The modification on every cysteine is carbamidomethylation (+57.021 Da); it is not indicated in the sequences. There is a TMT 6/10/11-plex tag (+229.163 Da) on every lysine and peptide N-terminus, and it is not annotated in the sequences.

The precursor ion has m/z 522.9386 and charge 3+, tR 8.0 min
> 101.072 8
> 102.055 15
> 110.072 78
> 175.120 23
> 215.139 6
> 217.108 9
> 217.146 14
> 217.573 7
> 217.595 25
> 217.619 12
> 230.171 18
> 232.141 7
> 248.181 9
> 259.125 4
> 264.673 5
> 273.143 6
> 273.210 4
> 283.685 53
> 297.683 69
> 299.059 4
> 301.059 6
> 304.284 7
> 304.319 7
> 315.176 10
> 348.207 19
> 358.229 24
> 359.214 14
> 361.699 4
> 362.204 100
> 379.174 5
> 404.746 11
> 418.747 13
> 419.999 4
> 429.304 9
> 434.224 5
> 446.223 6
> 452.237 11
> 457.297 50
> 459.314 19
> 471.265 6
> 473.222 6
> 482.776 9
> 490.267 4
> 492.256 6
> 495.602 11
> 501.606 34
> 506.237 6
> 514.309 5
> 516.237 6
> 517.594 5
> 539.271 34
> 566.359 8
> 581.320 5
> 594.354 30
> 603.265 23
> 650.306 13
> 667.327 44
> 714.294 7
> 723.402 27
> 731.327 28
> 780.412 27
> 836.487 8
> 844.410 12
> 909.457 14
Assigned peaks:
362.204	b4²⁺
110.072	Imm-H
297.683	b3²⁺
457.297	b2
667.327	y6-CH4SO
539.271	y5-CH4SO
501.606	precursor-CH4SO³⁺
594.354	b3
731.327	y6
780.412	y7-CH4SO
723.402	b4
358.229	b1
603.265	y5
175.120	y1
230.171	whole tag
102.055	Imm-E
909.457	y8-CH4SO
418.747	b5²⁺
844.410	y7
452.237	y4-CH4SO
315.176	y3-CH4SO
482.776	b6²⁺
429.304	a2
101.072	Imm-Q
836.487	b5
566.359	a3
232.141	y2
714.294	y6-NH3
516.237	y4
379.174	y3
Best match: QVHEIQSHM[Oxidation]GR (99%)
PTMs: oxidation on M9
Elemental formula: C62[13C]4H108N21[15N]O20S
Protein's organism: Rattus norvegicus
Measured neutral mass: 1565.794 Da
Residues whose order the peaks leave open: none

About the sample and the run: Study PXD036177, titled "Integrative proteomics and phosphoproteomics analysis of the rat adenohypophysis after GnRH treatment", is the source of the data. Organism(s): Rattus norvegicus. Experimental condition: material: adenohypophysis; multiplexed conditions: negative control and GnRH (gonadorelin) treated. The digesting enzyme was trypsin. Instrument: Q Exactive HF; fragmentation: HCD.